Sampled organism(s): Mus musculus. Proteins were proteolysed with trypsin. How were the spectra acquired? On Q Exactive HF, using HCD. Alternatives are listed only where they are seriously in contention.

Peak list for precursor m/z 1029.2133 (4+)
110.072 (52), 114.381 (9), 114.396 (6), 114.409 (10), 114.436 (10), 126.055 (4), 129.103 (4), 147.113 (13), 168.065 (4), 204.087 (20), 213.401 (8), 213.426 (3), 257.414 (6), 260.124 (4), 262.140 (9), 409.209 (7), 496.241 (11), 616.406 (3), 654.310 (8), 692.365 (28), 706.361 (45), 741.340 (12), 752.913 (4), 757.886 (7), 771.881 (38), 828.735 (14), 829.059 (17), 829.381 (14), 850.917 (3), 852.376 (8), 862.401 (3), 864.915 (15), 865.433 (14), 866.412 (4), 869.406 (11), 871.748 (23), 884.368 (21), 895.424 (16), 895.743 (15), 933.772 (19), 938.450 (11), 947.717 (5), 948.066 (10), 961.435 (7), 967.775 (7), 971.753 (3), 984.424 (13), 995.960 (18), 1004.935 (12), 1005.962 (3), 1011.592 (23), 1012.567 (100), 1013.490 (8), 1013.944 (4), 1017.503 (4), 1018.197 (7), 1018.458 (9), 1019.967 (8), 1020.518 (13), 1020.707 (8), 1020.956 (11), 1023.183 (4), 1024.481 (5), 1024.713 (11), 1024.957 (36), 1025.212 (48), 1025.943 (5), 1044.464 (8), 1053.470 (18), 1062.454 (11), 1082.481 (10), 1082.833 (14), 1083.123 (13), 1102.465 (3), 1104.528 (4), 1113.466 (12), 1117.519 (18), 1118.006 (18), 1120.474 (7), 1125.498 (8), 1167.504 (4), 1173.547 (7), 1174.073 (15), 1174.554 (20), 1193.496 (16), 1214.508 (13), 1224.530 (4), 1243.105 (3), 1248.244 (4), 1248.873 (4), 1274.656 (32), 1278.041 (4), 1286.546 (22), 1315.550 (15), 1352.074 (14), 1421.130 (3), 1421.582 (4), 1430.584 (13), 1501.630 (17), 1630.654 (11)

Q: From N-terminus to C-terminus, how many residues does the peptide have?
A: 36 amino acid residues.

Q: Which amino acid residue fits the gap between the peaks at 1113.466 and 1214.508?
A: Observed 101.042, residue mass 101.048, matched to threonine (T).

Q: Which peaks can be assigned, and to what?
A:
y1 147.11
y2 262.14
y3 409.21
y4 496.24
y6 654.31
y7 741.34
y8 869.41
y9 984.42
y10 1113.47
y11 1214.51
y12 1315.55
y13 1430.58
y14 1501.63
y15 1630.65
y16++ 884.37
y18++ 1004.94
y19++ 1062.45
y21++ 1193.50
y22++ 1286.55
y23++ 1352.07
b3 260.12
b10 1104.53
b12 1274.66
b13++ 706.36
b14++ 771.88
b15++ 864.92
b16++ 938.45
b17++ 995.96
b18++ 1053.47
b19++ 1117.52
b20++ 1174.07
b21+++ 828.74
b22+++ 871.75
b23+++ 895.42
b24+++ 933.77
b28+++ 1082.48
y1-H2O 129.10
y8-NH3 852.38
y22-NH3++ 1278.04
b18-H2O++ 1044.46
precursor-H2O++++ 1024.71
precursor-NH3++++ 1024.96
imm H 110.07
precursor-NH3++++ M+1 1025.21

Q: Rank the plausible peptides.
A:
#1 TGTLTQNRMTVAHMWFDN(deam)QIHEADTTEDQSGTSFDK, probability 98%

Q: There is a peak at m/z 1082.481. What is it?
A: That's b28+++ at m/z 1082.481, in other words the first 28 residues (TGTLTQNRMTVAHMWFDNQIHEADTTED), charge 3+.